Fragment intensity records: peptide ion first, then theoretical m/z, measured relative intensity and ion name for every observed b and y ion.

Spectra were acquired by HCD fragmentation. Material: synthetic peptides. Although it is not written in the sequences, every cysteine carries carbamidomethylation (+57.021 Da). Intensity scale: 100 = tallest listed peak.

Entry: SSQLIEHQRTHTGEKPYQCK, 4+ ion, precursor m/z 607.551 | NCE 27
147.113/6 (y_1)
175.071/13 (b_2)
303.130/10 (b_3)
348.163/16 (y_5++)
416.214/11 (b_4)
505.242/4 (y_8++)
529.298/5 (b_5)
544.935/19 (y_13+++)
578.296/13 (b_15+++)
590.622/16 (y_14+++)
598.265/13 (y_4)
633.636/30 (y_15+++)
659.337/6 (b_11++)
671.330/74 (y_16+++)
695.318/21 (y_5)
709.025/100 (y_17+++)
751.711/57 (y_18+++)
780.722/7 (y_19+++)
802.892/5 (b_14++)
816.899/4 (y_13++)
866.940/13 (b_15++)

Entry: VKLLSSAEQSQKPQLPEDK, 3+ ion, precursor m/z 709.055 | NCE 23
147.113/3 (y_1)
228.171/30 (b_2)
262.140/8 (y_2)
341.255/10 (b_3)
413.719/1 (y_7++)
454.339/7 (b_4)
477.766/1 (y_8++)
488.235/11 (y_4)
541.371/2 (b_5)
585.312/1 (y_10++)
601.319/2 (y_5)
628.403/1 (b_6)
649.341/4 (y_11++)
650.367/5 (b_12++)
699.440/1 (b_7)
713.862/3 (y_12++)
729.378/1 (y_6)
749.381/4 (y_13++)
762.923/1 (b_14++)
792.897/12 (y_14++)
819.465/6 (b_15++)
826.430/14 (y_7)
828.483/2 (b_8)
836.413/42 (y_15++)
892.955/40 (y_16++)
932.512/8 (b_17++)
949.497/100 (y_17++)
954.525/2 (y_8)
956.541/1 (b_9)
990.026/4 (b_18++)
1013.544/2 (y_18++)
1082.584/1 (y_9)
1169.616/1 (y_10)
1171.632/2 (b_11)
1297.675/1 (y_11)
1299.727/1 (b_12)

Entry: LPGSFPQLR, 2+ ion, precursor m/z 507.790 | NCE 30
175.119/2 (y_1)
211.144/4 (b_2)
257.161/1 (y_4++)
268.166/1 (b_3)
288.203/1 (y_2)
330.695/1 (y_5++)
355.198/1 (b_4)
416.262/1 (y_3)
451.248/100 (y_8++)
502.266/1 (b_5)
513.314/25 (y_4)
660.383/8 (y_5)
727.377/1 (b_7)
747.415/11 (y_6)
804.436/40 (y_7)
901.489/12 (y_8)

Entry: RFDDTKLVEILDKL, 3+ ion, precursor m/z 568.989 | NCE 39
132.102/9 (y_1)
260.197/33 (y_2)
304.177/4 (b_2)
375.224/25 (y_3)
382.190/4 (b_6++)
419.204/28 (b_3)
438.732/34 (b_7++)
488.308/13 (y_4)
534.231/100 (b_4)
535.845/1 (y_9++)
552.788/7 (b_9++)
601.392/9 (y_5)
609.330/5 (b_10++)
635.278/40 (b_5)
723.385/1 (b_12++)
730.435/8 (y_6)
763.373/38 (b_6)
829.503/8 (y_7)
876.457/8 (b_7)
942.587/2 (y_8)
975.526/3 (b_8)
1104.568/5 (b_9)
1217.652/1 (b_10)

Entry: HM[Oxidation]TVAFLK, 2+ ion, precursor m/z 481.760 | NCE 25
147.113/83 (y_1)
260.197/45 (y_2)
285.102/43 (b_2)
352.165/4 (b_6++)
386.149/3 (b_3)
407.265/15 (y_3)
413.231/3 (y_7++)
478.302/12 (y_4)
485.218/8 (b_4)
556.255/34 (b_5)
577.371/7 (y_5)
678.419/80 (y_6)
703.323/100 (b_6)
816.407/58 (b_7)
825.454/95 (y_7)

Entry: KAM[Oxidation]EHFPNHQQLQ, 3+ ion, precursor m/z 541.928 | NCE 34
147.076/100 (y_1)
200.139/2 (b_2)
260.160/16 (y_2)
307.142/12 (b_5++)
380.676/7 (b_6++)
388.219/2 (y_3)
486.224/2 (b_8++)
554.753/18 (b_9++)
613.276/26 (b_5)
618.783/34 (b_10++)
653.337/17 (y_5)
682.812/38 (b_11++)
739.354/8 (b_12++)
748.341/2 (y_12++)
760.345/9 (b_6)
864.432/8 (y_7)
971.440/4 (b_8)
1108.499/2 (b_9)

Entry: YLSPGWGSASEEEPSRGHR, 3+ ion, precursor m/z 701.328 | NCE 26
175.119/4 (y_1)
277.155/29 (b_2)
355.196/2 (y_6++)
364.187/19 (b_3)
419.718/3 (y_7++)
484.239/3 (y_8++)
592.276/2 (y_10++)
627.795/3 (y_11++)
671.311/6 (y_12++)
699.821/33 (y_13++)
704.340/2 (b_6)
792.861/17 (y_14++)
821.372/20 (y_15++)
869.898/100 (y_16++)
913.414/92 (y_17++)
969.956/5 (y_18++)

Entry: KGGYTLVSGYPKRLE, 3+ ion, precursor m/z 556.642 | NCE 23
136.074/18 (immonium Y)
148.060/2 (y_1)
186.124/2 (b_2)
310.674/1 (b_6++)
321.700/32 (y_5++)
360.208/4 (b_7++)
403.232/3 (y_6++)
403.724/2 (b_8++)
417.246/1 (y_3)
431.743/5 (y_7++)
475.259/15 (y_8++)
507.256/2 (b_5)
513.766/1 (b_10++)
524.793/6 (y_9++)
581.335/4 (y_10++)
620.340/15 (b_6)
631.859/7 (y_11++)
642.393/39 (y_5)
713.390/1 (y_12++)
719.409/8 (b_7)
741.901/12 (y_13++)
770.412/100 (y_14++)
806.441/2 (b_8)
862.478/4 (y_7)
863.462/14 (b_9)
949.510/8 (y_8)
1026.526/7 (b_10)

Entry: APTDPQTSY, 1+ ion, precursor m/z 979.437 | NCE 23
169.097/1 (b_2)
370.161/1 (y_3)
385.172/7 (b_4)
482.225/3 (b_5)
498.219/1 (y_4)
595.272/100 (y_5)
610.283/23 (b_6)
710.299/12 (y_6)
711.331/34 (b_7)
798.363/34 (b_8)
811.347/4 (y_7)
908.400/10 (y_8)

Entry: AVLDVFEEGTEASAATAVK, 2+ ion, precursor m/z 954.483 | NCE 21
147.113/15 (y_1)
171.113/17 (b_2)
246.181/13 (y_2)
284.197/10 (b_3)
317.218/20 (y_3)
399.224/49 (b_4)
418.266/26 (y_4)
489.303/20 (y_5)
498.292/70 (b_5)
560.340/18 (y_6)
632.307/2 (y_13++)
645.361/34 (b_6)
647.372/32 (y_7)
705.841/4 (y_14++)
718.409/40 (y_8)
755.375/5 (y_15++)
774.403/31 (b_7)
812.889/5 (y_16++)
847.452/27 (y_9)
869.431/32 (y_17++)
903.446/43 (b_8)
948.500/28 (y_10)
960.467/14 (b_9)
1005.521/100 (y_11)
1061.515/12 (b_10)
1134.564/62 (y_12)
1190.558/12 (b_11)
1261.595/14 (b_12)
1263.606/62 (y_13)
1348.627/7 (b_13)
1410.675/93 (y_14)
1419.664/2 (b_14)
1490.701/7 (b_15)
1509.743/13 (y_15)
1591.749/5 (b_16)
1624.770/13 (y_16)
1662.786/2 (b_17)
1737.854/2 (y_17)
1761.854/5 (b_18)

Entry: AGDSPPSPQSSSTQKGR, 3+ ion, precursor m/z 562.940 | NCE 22
129.066/5 (b_2)
244.093/9 (b_3)
331.125/26 (b_4)
428.178/9 (b_5)
538.278/5 (y_10++)
630.321/39 (y_12++)
678.847/100 (y_13++)
722.363/18 (y_14++)
779.876/11 (y_15++)
808.387/6 (y_16++)

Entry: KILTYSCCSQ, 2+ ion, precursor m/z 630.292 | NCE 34
147.076/100 (y_1)
234.108/26 (y_2)
242.186/6 (b_2)
355.270/12 (b_3)
394.139/14 (y_3)
456.318/5 (b_4)
554.170/6 (y_4)
619.381/10 (b_5)
641.202/4 (y_5)
706.413/6 (b_6)
866.444/8 (b_7)